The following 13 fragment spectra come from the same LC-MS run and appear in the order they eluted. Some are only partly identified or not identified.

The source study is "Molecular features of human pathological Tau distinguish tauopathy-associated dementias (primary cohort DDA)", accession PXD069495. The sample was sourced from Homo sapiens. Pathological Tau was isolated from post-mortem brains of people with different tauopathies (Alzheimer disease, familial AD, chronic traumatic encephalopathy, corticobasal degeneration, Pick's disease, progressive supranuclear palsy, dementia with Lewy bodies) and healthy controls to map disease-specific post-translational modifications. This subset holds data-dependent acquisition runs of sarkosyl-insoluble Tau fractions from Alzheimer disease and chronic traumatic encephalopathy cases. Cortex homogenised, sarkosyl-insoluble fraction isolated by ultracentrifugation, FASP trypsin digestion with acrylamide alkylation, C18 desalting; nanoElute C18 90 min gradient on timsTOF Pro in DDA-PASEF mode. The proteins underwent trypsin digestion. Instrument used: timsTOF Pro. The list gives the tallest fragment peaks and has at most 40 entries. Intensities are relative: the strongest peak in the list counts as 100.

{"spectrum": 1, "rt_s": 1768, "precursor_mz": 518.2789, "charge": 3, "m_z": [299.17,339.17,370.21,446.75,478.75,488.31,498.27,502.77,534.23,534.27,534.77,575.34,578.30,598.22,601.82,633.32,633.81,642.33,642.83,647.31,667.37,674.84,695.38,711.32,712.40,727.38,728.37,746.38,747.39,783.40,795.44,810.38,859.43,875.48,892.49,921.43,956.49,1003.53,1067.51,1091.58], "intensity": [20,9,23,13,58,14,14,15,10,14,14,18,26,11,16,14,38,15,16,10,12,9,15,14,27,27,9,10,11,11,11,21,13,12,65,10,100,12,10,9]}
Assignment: VGLQAQPM(+15.99)HSELVK (firm, 99%)
Chemical formula: C67H113N19O21S; Matched intensity: 71%; Observed mass: 1551.815 Da; Residues whose order the peaks leave open: G2-L3, A5-Q6, E11-K14
Assigned peaks: internal-GLQ (299.17); internal-GLQA (370.21); y8-CH4SO 2+ (446.75); y8 2+ (478.75); y4 (488.31); y9-NH3 2+ (534.27); y5 (575.34); y10 2+ (578.30); y11-H2O 2+ (633.32); y11-NH3 2+ (633.81); y11 2+ (642.33); y11 2+ 13C (642.83); y6-NH3 (695.38); internal-PM(+15.99)HSEL (711.32); y6 (712.40); y13 2+ (727.38); y7-CH4SO (795.44); y7 (859.43); y8-CH4SO (892.49); y8 (956.49); y9-NH3 (1067.51)

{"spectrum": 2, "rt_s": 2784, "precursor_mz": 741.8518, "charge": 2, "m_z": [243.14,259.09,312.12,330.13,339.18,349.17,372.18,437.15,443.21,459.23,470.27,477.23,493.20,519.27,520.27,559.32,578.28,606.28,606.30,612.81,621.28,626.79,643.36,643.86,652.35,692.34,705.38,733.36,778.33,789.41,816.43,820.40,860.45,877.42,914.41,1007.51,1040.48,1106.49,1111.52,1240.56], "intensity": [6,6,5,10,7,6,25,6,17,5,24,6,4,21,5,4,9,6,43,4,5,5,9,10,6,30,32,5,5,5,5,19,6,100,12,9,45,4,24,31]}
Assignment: IEEAYGDVSGLC(+71.04)R (firm, 99%)
Chemical formula: C62H99N17O23S; Matched intensity: 70%; Observed mass: 1481.689 Da; Residues whose order the peaks leave open: I1-E2, G10-L11, C12-R13
Assigned peaks: b2 (243.14); internal-EE (259.09); internal-EEA-H2O (312.12); internal-EEA (330.13); y2 (349.17); b3 (372.18); b4 (443.21); internal-EEAY (493.20); y4 (519.27); a5 (578.28); b5 (606.28); y5 (606.30); y6 (705.38); b7 (778.33); y7 (820.40); y8 (877.42); y9 (1040.48); y10 (1111.52); y11 (1240.56)

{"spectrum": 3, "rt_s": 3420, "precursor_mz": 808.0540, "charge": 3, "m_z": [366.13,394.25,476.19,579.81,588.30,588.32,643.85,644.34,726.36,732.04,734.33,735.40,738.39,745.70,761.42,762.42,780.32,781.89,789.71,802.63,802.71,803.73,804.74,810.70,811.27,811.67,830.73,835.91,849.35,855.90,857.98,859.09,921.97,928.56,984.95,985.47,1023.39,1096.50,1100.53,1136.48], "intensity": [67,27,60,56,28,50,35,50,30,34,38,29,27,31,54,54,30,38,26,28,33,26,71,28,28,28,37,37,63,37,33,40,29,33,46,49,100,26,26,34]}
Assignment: VEVKPYVLDDQLC(+71.04)DEC(+71.04)QGAR (good, 90%)
Chemical formula: C102H164N28O36S2; Matched intensity: 24%; Observed mass: 2421.140 Da; Residues whose order the peaks leave open: V1-L8, E15-R20
Assigned peaks: b10 2+ (579.81); internal-PYVLD (588.30); y6 (734.33); b14-H2O 2+ (835.91); y7 (849.35); b8 (928.56); y8 (1023.39); y9 (1136.48)

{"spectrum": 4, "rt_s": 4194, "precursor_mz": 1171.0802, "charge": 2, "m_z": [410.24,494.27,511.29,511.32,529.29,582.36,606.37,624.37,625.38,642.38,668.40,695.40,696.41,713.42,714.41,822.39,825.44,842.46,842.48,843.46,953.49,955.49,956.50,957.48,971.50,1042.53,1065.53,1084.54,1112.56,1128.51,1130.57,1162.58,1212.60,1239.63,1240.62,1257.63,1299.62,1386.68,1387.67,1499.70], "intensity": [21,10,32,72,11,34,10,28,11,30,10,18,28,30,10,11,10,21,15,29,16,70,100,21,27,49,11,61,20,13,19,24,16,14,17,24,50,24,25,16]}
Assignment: NVTLTLAEEASQEPEM(+15.99)APLGPK (firm, 99%)
Chemical formula: C100H165N25O37S; Matched intensity: 70%; Observed mass: 2340.146 Da; Residues whose order the peaks leave open: N1-T5, P14-M16, P18-K22
Assigned peaks: b4-H2O (410.24); b5-H2O (511.29); y5 (511.32); b5 (529.29); y6 (582.36); b6-H2O (624.37); b6 (642.38); b7-H2O (695.40); b7 (713.42); b8-NH3 (825.44); b8 (842.46); b9-H2O (953.49); y9 (955.49); b9 (971.50); b10 (1042.53); y10 (1084.54); parent-NH3 2+ (1162.58); y11 (1212.60); b12-H2O (1239.63); b12-NH3 (1240.62); b12 (1257.63); y12 (1299.62); b13 (1386.68); b13 13C (1387.67); y14 (1499.70)

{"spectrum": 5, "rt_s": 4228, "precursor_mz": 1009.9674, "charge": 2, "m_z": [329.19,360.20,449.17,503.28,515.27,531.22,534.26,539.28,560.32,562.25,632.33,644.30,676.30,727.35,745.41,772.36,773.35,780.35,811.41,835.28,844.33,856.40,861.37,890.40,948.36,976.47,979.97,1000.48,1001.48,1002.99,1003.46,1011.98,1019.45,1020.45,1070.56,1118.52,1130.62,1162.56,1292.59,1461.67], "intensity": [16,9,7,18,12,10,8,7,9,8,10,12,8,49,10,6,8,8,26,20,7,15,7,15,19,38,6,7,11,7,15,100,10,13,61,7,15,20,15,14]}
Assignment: LNEC(+71.04)LQEVYEPDWPGR (firm, 99%)
Chemical formula: C89H131N23O29S; Matched intensity: 24%; Observed mass: 2017.920 Da; Residues whose order the peaks leave open: L1-C4, P11-D12, P14-R16
Assigned peaks: y3 (329.19); y4 (515.27); b4 (531.22); b5 (644.30); y6 (727.35); b6 (772.36); y7 (856.40); b8 (1000.48); y8 (1019.45); y9 (1118.52); b10 (1292.59)
Looks chimeric with: DSSDDWEIPDGQITVGQR (2+, m/z 1009.46): y5 (560.32); b7 (835.28); b8 (948.36); y10 (1070.56)

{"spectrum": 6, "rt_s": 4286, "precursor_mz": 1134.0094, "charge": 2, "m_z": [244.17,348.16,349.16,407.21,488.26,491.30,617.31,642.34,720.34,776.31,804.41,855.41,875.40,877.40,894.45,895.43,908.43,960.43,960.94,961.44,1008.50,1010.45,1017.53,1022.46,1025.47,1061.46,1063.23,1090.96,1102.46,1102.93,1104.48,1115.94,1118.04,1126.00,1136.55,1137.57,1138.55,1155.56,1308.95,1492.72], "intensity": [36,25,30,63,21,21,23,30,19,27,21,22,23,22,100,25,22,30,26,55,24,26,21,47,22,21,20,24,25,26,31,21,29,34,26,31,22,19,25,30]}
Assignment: FAEPDSEENIIFEENMQPK (good, 90%)
Chemical formula: C99H147N23O36S; Matched intensity: 18%; Observed mass: 2266.004 Da; Residues whose order the peaks leave open: F1-E3, P4-E7, E8-I11, N15-Q17, P18-K19
Assigned peaks: y2 (244.17); b3 (348.16); y5 (617.31); b7 (776.31); y7 (875.40); y16 2+ (960.43); y8 (1022.46)

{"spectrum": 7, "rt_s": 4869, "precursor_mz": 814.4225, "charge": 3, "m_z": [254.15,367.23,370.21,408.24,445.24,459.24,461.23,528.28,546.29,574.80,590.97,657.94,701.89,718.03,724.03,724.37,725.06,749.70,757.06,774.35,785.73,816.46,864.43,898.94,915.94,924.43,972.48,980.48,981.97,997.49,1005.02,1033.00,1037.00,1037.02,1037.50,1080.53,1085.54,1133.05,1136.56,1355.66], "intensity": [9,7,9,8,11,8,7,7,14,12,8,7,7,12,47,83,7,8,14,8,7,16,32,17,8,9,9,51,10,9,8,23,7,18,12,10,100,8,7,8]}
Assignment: ATVPIYATGVLTC(+71.04)YIQEEDRK (good, 90%)
Chemical formula: C108H173N27O35S; Matched intensity: 56%; Observed mass: 2440.246 Da; Residues whose order the peaks leave open: A1-V3, A7-C13, I15-K21
Assigned peaks: b3-H2O (254.15); internal-PIYA (445.24); y7 2+ (459.24); internal-PIYAT (546.29); y18 3+ (724.03); y18 3+ 13C (724.37); y15 2+ (898.94); y16 2+ (980.48); y17 2+ (1037.02); y8 (1080.53); y18 2+ (1085.54)

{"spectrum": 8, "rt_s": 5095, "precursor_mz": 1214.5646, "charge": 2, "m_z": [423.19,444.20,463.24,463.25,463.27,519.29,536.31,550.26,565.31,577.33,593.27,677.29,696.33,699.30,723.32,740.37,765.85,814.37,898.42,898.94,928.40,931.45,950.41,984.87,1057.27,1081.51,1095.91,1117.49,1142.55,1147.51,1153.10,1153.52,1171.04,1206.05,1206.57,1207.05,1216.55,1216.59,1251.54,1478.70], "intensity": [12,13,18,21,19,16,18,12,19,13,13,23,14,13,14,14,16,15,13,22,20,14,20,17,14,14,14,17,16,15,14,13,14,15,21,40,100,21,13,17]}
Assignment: NSFQAEC(+71.04)VGPFSDPLASSTFPR (tentative, 60%)
Observed mass: 2427.115 Da
Assigned peaks: b6 (677.29); b8 (950.41); parent-NH3 2+ (1206.05); b11 (1251.54); y14 (1478.70)

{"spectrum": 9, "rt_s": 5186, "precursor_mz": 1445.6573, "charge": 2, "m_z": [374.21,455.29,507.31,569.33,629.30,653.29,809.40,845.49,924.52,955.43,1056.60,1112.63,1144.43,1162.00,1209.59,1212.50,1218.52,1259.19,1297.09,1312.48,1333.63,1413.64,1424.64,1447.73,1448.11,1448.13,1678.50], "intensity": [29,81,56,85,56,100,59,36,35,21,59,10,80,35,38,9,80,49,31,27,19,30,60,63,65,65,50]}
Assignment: VIEINPYLLGTM(+15.99)SGC(+71.04)AADC(+71.04)QYWER (tentative, 60%)
Observed mass: 2889.300 Da
Assigned peaks: b4 (455.29); b5 (569.33); b8-H2O (924.52); b10 (1112.63); y9 (1212.50); y20 2+ (1218.52); b13 (1447.73)

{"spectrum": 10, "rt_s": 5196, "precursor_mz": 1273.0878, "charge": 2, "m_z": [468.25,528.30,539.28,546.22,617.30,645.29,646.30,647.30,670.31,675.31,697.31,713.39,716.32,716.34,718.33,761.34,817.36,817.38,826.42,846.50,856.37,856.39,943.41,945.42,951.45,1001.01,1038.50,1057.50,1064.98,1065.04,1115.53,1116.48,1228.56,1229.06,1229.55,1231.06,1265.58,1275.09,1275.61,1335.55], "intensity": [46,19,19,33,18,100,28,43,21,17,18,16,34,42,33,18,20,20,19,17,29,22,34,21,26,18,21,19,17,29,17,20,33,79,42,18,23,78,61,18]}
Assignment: (-17.03)-QAFTDVATGSLGQGLGAAC(+71.04)GM(+15.99)AYTGK (good, 90%)
Chemical formula: C108H169N29O38S2; Matched intensity: 34%; Observed mass: 2544.161 Da; Residues whose order the peaks leave open: Q1-D5, G9-G14, G16-M21, Y23-K26
Assigned peaks: y4 (468.25); y5 (539.28); b5 (546.22); a6 (617.30); b6 (645.29); b7 (716.32); b8 (817.38); b9-H2O (856.39); b10-H2O (943.41); b11-NH3 (1057.50); y11 (1116.48); y12 (1229.55)

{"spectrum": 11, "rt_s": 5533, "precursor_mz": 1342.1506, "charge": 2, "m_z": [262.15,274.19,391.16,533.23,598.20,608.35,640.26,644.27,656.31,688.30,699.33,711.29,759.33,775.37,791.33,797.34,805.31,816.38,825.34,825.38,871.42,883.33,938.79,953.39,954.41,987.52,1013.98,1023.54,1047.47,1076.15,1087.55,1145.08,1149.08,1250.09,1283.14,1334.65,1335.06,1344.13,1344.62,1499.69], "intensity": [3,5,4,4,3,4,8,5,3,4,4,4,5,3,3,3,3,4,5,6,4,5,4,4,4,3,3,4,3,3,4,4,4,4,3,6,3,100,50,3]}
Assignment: (-17.03)-QLGDNEAITQEIVGC(+71.04)AHLENYALK (tentative, 60%)
Observed mass: 2682.287 Da
Assigned peaks: y5 (608.35); b6 (640.26); b7 (711.29); y15-NH3 2+ (871.42); y8 (987.52)

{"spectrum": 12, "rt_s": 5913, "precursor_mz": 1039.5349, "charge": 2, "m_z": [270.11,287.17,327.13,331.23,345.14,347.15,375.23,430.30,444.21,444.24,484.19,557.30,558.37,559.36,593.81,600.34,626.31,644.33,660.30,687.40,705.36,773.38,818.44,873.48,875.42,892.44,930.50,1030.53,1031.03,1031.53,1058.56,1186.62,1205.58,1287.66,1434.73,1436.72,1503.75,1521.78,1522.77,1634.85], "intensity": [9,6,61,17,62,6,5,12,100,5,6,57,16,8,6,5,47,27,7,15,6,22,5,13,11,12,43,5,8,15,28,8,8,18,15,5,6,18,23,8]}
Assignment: (+42.01)-SASGVLSFTQQGWEQVLAK (firm, 99%)
Chemical formula: C93H144N24O30; Matched intensity: 90%; Observed mass: 2077.055 Da; Residues whose order the peaks leave open: S1-G4, L17-K19
Assigned peaks: b3-H2O (270.11); b4-H2O (327.13); y3 (331.23); b4 (345.14); y4 (430.30); b5 (444.21); b6 (557.30); y5 (558.37); y10 2+ (593.81); b7-H2O (626.31); b7 (644.33); y6 (687.40); b8-H2O (773.38); y7 (873.48); b9 (892.44); y8 (930.50); parent-H2O 2+ (1030.53); parent-NH3 2+ (1031.03); parent-NH3 2+ 13C (1031.53); y9 (1058.56); y10 (1186.62); b12 (1205.58); y11 (1287.66); y12 (1434.73); y13-H2O (1503.75); y13 (1521.78); y13 13C (1522.77); y14 (1634.85)

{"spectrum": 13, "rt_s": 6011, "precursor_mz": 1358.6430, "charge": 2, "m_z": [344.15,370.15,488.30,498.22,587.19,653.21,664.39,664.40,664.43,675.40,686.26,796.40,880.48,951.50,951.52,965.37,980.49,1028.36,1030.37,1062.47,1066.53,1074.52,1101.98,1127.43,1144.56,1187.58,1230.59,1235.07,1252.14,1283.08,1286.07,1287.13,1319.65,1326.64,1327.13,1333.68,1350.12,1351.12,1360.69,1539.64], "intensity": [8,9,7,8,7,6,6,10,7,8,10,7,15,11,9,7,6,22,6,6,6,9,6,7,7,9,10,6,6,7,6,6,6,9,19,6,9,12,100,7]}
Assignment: DLDFM(+15.99)QDM(+15.99)PEGLLLDADTFSALVK (good, 90%)
Chemical formula: C119H186N26O42S2; Matched intensity: 25%; Observed mass: 2715.271 Da; Residues whose order the peaks leave open: D1-D3, F4-M8, P9-L14, D17-T18, F19-K24
Assigned peaks: b3 (344.15); y6 (664.40); y8 (880.48); y9 (951.52); b8 (1028.36); y10 (1066.53); parent-CH4SO 2+ (1326.64); parent-CH4SO 2+ 13C (1327.13); parent-NH3 2+ (1350.12)